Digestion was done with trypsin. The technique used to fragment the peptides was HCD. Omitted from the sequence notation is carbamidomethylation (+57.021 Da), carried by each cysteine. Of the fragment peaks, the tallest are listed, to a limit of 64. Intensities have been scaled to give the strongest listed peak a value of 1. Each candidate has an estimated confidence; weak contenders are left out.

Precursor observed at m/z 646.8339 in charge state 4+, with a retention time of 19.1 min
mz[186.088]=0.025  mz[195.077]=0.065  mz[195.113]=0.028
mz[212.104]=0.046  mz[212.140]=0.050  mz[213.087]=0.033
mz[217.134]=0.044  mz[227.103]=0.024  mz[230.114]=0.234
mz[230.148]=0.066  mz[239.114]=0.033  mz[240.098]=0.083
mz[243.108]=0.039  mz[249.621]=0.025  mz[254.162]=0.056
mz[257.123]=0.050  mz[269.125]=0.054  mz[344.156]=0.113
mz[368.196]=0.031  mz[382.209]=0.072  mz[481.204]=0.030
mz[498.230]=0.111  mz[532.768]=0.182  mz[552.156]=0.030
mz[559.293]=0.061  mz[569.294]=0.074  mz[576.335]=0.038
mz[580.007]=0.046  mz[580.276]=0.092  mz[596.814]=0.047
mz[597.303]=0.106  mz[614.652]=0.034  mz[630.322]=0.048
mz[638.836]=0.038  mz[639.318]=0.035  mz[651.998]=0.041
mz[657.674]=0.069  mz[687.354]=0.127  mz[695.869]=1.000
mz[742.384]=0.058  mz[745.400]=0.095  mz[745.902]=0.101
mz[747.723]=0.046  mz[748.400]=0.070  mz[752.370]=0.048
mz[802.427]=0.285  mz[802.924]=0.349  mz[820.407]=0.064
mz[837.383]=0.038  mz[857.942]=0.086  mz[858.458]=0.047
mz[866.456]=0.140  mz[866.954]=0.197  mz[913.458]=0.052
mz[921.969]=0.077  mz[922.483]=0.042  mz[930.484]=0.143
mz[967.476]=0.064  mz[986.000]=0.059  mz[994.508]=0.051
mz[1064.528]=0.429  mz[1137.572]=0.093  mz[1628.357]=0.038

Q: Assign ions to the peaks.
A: 559.293 (y4); 687.354 (y5); 1137.572 (y9); 569.294 (y9²⁺); 695.869 (y11²⁺); 745.400 (y12²⁺); 802.427 (y13²⁺); 866.456 (y14²⁺); 930.484 (y15²⁺); 994.508 (y16²⁺); 747.723 (y19³⁺); 230.114 (b2); 344.156 (b3); 498.230 (b5); 597.303 (b6); 638.836 (y10-NH3²⁺); 857.942 (y14-NH3²⁺); 921.969 (y15-NH3²⁺); 986.000 (y16-NH3²⁺); 212.104 (b2-H2O); 213.087 (b2-NH3); 481.204 (b5-NH3); 580.276 (b6-NH3); 195.113 (internal PP); 243.108 (internal QN); 254.162 (internal PR); 257.123 (internal QQ); 269.125 (internal NPG); 382.209 (internal PGVQ); 745.902 (y12²⁺ isotope); 802.924 (y13²⁺ isotope); 866.954 (y14²⁺ isotope)

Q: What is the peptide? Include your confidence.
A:
#1 TQNPGVQQQNVPRPPQQQQQQR	99%

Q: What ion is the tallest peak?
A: The ion y11²⁺ accounts for m/z 695.869: the last 11 residues (PRPPQQQQQQR), charge 2+.

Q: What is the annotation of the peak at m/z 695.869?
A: The annotation at m/z 695.869 is y11²⁺, which stands for the last 11 residues (PRPPQQQQQQR), charge 2+.

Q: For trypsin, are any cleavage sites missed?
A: No missed cleavages.

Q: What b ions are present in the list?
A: b2, b3, b5 and b6.